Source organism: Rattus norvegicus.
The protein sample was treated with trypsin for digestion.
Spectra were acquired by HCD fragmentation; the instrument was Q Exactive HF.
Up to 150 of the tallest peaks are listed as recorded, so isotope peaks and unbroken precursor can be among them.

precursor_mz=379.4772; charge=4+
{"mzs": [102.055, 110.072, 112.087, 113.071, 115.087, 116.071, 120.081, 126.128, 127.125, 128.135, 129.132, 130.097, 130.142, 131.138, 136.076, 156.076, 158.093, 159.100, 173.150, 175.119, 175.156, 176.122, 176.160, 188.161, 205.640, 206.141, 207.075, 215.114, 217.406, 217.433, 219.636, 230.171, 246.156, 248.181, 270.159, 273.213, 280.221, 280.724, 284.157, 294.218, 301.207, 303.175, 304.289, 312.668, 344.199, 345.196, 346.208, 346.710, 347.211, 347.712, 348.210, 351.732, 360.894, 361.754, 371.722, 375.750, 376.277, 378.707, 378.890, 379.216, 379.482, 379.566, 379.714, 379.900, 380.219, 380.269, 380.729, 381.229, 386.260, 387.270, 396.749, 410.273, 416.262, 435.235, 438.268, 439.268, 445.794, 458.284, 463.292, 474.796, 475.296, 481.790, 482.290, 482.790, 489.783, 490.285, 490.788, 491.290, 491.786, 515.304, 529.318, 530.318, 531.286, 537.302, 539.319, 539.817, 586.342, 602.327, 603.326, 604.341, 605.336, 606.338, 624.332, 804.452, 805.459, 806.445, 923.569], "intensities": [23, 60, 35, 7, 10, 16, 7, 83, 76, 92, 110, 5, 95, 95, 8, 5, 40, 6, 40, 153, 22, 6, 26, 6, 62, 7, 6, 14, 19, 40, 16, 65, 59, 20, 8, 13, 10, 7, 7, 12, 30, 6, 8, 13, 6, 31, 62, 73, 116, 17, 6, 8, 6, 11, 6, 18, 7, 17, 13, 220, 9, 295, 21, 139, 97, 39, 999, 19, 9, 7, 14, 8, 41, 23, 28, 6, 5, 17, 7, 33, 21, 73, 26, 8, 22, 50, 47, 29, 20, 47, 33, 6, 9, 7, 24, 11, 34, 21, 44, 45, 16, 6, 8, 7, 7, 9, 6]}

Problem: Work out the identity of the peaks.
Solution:
y_1 +R 175.119
y_3 +PY 435.235
y_4++ +K(+229.16) 396.749
y_6++ +GV 474.796
y_7++ +E 539.319
b_1 +(+229.16)-A 301.207
b_2 +H 438.268
b_2++ 219.636
b_3++ +E 284.157
b_4 +G 624.332
b_4++ 312.668
b_6+++ +VK(+229.16) 360.894
y_1-NH3 158.093
a_1 273.213
a_2 410.273
immonium E 102.055
immonium H 110.072
immonium R-NH3 112.087
immonium Y 136.076
cleaved tag 230.171
tag reporter 126.128
tag reporter 127.125
tag reporter 128.135
tag reporter 129.132
tag reporter 130.142
tag reporter 131.138
y_1 isotope 176.122
b_2 isotope 439.268
y_6++ isotope 475.296
y_7++ isotope 539.817

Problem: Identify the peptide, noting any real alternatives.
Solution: (+229.16)-AHEGVK(+229.16)PYR, confident

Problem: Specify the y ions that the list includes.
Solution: y1, y3, y4, y6 and y7.